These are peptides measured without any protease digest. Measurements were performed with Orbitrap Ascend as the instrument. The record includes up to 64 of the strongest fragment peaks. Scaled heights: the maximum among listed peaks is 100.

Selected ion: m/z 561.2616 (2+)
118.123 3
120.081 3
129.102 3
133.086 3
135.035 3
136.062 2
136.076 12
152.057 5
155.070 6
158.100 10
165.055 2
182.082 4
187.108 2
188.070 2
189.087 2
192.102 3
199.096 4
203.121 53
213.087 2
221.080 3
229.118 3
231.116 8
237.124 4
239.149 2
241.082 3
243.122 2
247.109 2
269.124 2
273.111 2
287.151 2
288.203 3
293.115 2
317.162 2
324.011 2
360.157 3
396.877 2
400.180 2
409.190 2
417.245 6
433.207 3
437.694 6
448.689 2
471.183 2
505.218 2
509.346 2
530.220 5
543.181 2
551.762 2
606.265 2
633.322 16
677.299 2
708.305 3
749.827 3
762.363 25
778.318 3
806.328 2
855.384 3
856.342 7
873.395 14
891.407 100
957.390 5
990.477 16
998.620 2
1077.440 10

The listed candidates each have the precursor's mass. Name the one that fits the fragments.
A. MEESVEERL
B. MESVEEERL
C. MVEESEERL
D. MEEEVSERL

The answer is C. Matching the b and y ions to the spectrum gives 3 for A, 3 for B, 9 for C and 3 for D.

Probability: 99%
Fragment matches: 203.121 (a2), 229.118 (int(VE)), 231.116 (b2), 288.203 (y2), 317.162 (y5++), 360.157 (b3), 417.245 (y3), 437.694 (y7-NH3++), 633.322 (y5), 762.363 (y6), 873.395 (y7-H2O), 891.407 (y7), 990.477 (y8)